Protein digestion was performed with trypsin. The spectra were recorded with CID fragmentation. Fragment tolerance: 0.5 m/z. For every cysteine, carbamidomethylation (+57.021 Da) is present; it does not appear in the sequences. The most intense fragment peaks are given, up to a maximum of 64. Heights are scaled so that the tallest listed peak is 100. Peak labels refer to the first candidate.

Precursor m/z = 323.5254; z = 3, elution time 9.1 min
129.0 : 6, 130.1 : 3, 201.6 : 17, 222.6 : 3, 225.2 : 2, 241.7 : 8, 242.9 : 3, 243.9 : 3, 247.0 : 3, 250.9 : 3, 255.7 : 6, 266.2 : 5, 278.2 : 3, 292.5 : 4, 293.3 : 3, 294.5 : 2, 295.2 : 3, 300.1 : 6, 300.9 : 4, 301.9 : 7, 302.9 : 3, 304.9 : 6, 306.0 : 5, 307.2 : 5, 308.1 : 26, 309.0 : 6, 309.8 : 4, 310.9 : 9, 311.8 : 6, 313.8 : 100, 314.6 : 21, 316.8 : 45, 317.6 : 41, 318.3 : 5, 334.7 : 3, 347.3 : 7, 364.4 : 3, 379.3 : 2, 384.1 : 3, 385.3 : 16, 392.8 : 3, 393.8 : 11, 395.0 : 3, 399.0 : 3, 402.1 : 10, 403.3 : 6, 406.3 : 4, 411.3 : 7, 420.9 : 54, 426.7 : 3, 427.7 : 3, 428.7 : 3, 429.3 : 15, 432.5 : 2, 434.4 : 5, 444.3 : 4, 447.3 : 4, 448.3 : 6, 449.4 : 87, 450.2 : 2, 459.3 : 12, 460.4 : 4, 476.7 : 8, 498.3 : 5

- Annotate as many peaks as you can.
  y3 402.1
y3++ 201.6
y4 459.3
y7++ 385.3
y8++ 420.9
y9++ 449.4
y4 iso1 460.4

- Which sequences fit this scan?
  AGANPVGVRK [99%]

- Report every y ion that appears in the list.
  y3, y4, y7, y8 and y9.

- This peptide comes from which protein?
  Chaperonin GroEL (groEL, P28598), residues 108 to 117; it is shared, with other genes numbering 1.